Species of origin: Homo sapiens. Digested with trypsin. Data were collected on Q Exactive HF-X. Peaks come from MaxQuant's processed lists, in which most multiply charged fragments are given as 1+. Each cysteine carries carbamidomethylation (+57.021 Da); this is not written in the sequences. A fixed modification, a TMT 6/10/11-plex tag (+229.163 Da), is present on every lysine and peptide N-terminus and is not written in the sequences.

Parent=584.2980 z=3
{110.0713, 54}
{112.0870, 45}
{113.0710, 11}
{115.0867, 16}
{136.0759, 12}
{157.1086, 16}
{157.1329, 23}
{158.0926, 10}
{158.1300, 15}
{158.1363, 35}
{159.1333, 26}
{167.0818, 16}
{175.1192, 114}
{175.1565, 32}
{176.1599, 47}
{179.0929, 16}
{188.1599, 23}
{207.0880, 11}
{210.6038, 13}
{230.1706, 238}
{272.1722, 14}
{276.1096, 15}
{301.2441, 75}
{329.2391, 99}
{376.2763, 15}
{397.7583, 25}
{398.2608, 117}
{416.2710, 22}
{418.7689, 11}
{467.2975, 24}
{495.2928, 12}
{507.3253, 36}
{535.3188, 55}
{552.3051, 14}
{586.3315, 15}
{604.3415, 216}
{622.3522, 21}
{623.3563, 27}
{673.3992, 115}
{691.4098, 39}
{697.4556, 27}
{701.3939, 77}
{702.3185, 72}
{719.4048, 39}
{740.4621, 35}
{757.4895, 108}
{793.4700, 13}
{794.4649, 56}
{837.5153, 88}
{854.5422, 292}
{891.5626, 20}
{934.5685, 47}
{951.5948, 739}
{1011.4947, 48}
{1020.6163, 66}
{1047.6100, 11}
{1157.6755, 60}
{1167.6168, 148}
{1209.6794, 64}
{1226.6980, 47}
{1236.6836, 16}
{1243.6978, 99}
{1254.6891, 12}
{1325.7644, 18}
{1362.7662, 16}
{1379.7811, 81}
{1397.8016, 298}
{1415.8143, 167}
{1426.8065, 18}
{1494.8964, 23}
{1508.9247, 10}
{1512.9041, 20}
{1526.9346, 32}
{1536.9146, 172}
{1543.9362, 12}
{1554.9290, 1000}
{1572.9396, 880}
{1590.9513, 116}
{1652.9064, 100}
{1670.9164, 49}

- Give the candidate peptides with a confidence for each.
  VS(ph)HS(ph)PPPKQR (high, 99%)

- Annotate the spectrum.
  110.0713 imm. H
112.0870 imm. R-17
157.1086 y1-18
158.0926 y1-17
175.1192 y1
230.1706 cleaved tag
301.2441 a1
329.2391 b1
398.2608 b2-98
535.3188 b3-98
702.3185 b4-98
740.4621 y4-17
757.4895 y4
837.5153 y5-17
854.5422 y5
934.5685 y6-17
951.5948 y6
1020.6163 y7-98
1157.6755 y8-98

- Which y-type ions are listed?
  y1, y4, y5 and y6.

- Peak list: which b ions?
  b1.

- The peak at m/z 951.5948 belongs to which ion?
  The peak at m/z 951.5948 comes from y6, that is, the last 6 residues (PPPKQR), charge 1+.